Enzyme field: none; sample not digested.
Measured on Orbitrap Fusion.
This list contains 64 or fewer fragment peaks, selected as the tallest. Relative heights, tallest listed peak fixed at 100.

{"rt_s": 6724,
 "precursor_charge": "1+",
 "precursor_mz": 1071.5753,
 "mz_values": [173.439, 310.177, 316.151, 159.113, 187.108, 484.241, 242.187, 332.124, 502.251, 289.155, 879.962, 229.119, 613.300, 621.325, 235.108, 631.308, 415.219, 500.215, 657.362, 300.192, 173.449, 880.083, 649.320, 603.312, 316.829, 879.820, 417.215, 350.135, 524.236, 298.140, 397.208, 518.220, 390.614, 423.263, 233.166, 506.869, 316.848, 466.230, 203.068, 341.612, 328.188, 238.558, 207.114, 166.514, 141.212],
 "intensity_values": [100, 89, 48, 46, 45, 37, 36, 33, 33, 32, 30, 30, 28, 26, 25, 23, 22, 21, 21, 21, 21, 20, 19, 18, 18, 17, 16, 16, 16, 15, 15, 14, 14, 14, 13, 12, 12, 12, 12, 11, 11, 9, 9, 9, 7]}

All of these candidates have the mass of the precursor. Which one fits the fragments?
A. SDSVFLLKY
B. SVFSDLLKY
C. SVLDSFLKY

SVLDSFLKY (C). How many b and y ions does each candidate match? 4 for A, 4 for B and 8 for C.

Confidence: 0.99
Annotation: a2 = 159.113 | b2 = 187.108 | int. LDS-H2O = 298.140 | b3 = 300.192 | y2 = 310.177 | int. LDS = 316.151 | int. VLD = 328.188 | int. DSF-H2O = 332.124 | int. DSF = 350.135 | b4-H2O = 397.208 | b4 = 415.219 | y3 = 423.263 | b5-H2O = 484.241 | b5 = 502.251 | a6 = 621.325 | b6-H2O = 631.308 | b6 = 649.320 | y5 = 657.362